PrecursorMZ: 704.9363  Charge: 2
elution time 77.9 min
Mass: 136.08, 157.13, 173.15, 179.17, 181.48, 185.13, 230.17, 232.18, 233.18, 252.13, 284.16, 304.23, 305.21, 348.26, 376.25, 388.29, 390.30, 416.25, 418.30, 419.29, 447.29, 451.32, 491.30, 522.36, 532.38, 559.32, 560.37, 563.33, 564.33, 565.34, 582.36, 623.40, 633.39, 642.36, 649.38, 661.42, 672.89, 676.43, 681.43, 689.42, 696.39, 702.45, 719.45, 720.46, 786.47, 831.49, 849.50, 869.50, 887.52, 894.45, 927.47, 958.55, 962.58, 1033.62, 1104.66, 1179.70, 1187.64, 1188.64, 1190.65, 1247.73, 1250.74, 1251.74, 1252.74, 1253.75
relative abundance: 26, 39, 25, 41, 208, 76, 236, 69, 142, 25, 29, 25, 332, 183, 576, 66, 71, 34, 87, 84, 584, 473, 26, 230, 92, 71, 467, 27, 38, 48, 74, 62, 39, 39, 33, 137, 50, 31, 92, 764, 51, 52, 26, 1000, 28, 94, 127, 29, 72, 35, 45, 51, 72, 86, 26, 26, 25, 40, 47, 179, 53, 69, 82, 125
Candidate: [TMTpro]-AALEPTAK[TMTpro]
Chance of being right: 99%
Other candidates: n/a
Modifications: a TMTpro tag on the N-terminus and a TMTpro tag on K8
Elemental formula: C51[13C]14H111N11[15N]4O18
Monoisotopic mass: 1407.8583 Da
Matched intensity: 70%
Backbone bonds with an ion: 7 of 7
Source protein: Nuclear receptor coactivator 7 (Ncoa7, Q6DFV7)
Protein's organism: Mus musculus
Precursor neutral mass: 1407.858 Da
Fragment assignments: 157.13 = AL-CO internal, 185.13 = AL internal, 305.21 = tag ion, 348.26 = a1, 376.25 = b1, 416.25 = y5-H2O++, 419.29 = a2, 447.29 = b2, 451.32 = y1, 522.36 = y2, 532.38 = a3, 560.37 = b3, 623.40 = y3, 661.42 = a4, 689.42 = b4, 702.45 = y4-H2O, 720.46 = y4, 786.47 = b5, 831.49 = y5-H2O, 849.50 = y5, 869.50 = b6-H2O, 887.52 = b6, 958.55 = b7, 962.58 = y6, 1033.62 = y7

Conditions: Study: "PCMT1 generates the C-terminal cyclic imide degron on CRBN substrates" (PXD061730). Organisms in this study: Homo sapiens and Mus musculus. Urea lysis, reduction and alkylation, methanol-chloroform precipitation, Lys-C/trypsin digestion, TMTpro 16-plex labelling, high-pH reverse-phase fractionation into 20 pooled fractions, LC-MS/MS on an Orbitrap Eclipse. The sample: run type: fraction series; material: hippocampus; tmt channels: wild type and Crbn knockout mice (4 each); fraction: 7. The proteins underwent trypsin digestion. Instrument and fragmentation method: Orbitrap Eclipse, HCD.